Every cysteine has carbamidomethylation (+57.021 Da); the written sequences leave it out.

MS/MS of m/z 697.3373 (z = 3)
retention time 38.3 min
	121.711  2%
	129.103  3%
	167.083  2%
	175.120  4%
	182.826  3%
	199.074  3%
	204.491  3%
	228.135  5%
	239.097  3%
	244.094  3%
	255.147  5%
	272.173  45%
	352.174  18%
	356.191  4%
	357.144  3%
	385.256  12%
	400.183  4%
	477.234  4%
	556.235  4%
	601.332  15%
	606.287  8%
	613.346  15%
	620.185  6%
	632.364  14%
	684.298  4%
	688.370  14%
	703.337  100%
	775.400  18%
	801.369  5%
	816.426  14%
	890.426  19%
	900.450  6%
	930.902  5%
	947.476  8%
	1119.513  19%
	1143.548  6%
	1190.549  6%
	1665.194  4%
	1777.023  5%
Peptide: QLNGKKQCLEDSSSEIPR picked at isotope +1
Certainty: long shot
Could also be: QLN[Deamidated]GKKQCLEDSSSEIPR [long shot]; QLNGKKQ[Deamidated]CLEDSSSEIPR [long shot]
Source protein: Deuterosome assembly protein 1 (DEUP1, Q05D60)
Explained peaks for the leading candidate: y1+ at 175.120, y2+ at 272.173, y3+ at 385.256, y5+ at 601.332, y6+ at 688.370, y7+ at 775.400, y8+ at 890.426, b3+ at 356.191, y2-NH3+ at 255.147, b16-H2O++ at 900.450

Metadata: In terms of species, the sample is from Homo sapiens. Tandem mass spectra were obtained by HCD.